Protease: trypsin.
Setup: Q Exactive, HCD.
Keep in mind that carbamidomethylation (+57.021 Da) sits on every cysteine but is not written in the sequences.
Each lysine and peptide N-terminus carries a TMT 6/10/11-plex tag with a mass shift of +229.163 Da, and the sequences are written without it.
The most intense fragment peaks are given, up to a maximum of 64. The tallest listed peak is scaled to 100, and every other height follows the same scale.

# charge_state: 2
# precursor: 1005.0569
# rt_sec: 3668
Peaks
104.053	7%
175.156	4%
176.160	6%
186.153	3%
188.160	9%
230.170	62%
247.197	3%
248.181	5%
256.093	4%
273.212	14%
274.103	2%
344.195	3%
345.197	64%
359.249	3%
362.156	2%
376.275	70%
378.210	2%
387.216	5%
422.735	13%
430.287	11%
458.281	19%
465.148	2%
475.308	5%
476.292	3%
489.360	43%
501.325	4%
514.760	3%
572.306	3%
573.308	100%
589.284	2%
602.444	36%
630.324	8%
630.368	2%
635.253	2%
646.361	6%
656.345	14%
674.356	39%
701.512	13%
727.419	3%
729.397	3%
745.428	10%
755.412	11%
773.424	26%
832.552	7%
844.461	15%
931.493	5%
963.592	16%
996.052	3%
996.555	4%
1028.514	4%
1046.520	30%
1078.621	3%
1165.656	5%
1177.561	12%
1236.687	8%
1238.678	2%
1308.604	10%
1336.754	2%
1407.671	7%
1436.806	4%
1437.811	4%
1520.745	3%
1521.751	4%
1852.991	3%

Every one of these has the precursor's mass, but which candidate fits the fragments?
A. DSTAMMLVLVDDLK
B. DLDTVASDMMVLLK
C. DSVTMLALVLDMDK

Answer: B
Matched b and y fragment ions: 4 for A, 22 for B and 2 for C.

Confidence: 0.99
Ions assigned: imm(M) (104.053) | tag ion (230.170) | internal ASD-H2O (256.093) | internal ASD (274.103) | b1 (345.197) | y1-NH3 (359.249) | internal MMV (362.156) | y1 (376.275) | a2 (430.287) | b2 (458.281) | internal SDMM (465.148) | y2 (489.360) | b3 (573.308) | y3 (602.444) | a4 (646.361) | b4-H2O (656.345) | b4 (674.356) | y4 (701.512) | a5 (745.428) | b5-H2O (755.412) | b5 (773.424) | y5 (832.552) | b6 (844.461) | b7 (931.493) | y6 (963.592) | precursor-H2O^2+ (996.052) | precursor-H2O^2+ iso1 (996.555) | b8-H2O (1028.514) | b8 (1046.520) | y7 (1078.621) | y8 (1165.656) | b9 (1177.561) | y9 (1236.687) | b10 (1308.604) | b11 (1407.671) | y11 (1436.806) | y11 iso1 (1437.811) | b12 (1520.745) | b12 iso1 (1521.751)